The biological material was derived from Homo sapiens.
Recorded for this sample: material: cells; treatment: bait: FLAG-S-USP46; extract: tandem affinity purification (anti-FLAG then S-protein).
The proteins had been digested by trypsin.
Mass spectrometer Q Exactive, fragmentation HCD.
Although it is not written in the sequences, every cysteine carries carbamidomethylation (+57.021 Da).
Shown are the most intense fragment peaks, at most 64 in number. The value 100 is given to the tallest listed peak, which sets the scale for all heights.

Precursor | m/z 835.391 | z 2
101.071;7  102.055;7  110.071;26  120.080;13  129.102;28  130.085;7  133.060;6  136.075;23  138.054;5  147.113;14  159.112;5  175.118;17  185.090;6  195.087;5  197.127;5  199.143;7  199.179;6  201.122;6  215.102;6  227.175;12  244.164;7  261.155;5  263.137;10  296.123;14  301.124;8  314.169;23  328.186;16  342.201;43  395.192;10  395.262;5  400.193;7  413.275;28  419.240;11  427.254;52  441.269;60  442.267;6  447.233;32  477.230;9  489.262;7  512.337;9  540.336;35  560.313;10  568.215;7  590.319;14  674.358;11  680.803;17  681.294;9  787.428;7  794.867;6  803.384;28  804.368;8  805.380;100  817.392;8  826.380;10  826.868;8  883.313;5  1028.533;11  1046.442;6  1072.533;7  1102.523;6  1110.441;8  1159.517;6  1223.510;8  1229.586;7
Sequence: [-17.0265]-QVVHLNLAEDCM[+15.9949]NK (confident, 99%)
Modified residues: cyclisation to pyroglutamate on the N-terminus and oxidation on M12
Monoisotopic mass: 1668.7600 Da
Share of listed intensity explained: 28%
Bonds covered: 8 of 13
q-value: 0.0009
Protein match: Syntaxin-binding protein 3 (STXBP3, O00186)
Position in protein: 344-357
Protein's organism: Homo sapiens
Measured neutral mass: 1668.767 Da
Order not fixed by the main ion series: Q1-V3, A8-D10, C11-M12
Assignments: 447.233 is b4+, 803.384 is precursor-CH4SO++, 129.102 is y1-H2O+, 110.071 is Imm-H, 680.803 is y11++, 147.113 is y1+, 419.240 is a4+, 674.358 is b6+, 826.380 is precursor-H2O++, 560.313 is b5+, 1110.441 is y9+, 826.868 is precursor-NH3++, 1223.510 is y10+, 102.055 is Imm-E, 130.085 is y1-NH3+, 101.071 is Imm-Q, 787.428 is b7+, 568.215 is y4+, 883.313 is y7+, 261.155 is y2+